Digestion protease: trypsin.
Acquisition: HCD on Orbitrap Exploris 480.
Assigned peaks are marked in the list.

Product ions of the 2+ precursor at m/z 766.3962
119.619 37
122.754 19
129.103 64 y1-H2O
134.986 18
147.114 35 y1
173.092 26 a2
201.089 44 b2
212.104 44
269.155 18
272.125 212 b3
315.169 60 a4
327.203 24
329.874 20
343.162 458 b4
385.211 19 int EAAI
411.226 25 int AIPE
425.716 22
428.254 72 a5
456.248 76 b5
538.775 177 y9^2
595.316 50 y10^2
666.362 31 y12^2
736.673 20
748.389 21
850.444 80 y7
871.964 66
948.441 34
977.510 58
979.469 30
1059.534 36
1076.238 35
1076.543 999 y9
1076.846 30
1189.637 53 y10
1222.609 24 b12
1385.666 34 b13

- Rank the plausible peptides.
  1) AEAAIPEPERSAYK 99%

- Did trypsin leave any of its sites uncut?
  The count is 1, after R10.

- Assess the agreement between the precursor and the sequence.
  Since the calculated m/z is 766.3912, the error works out to +6.5 ppm.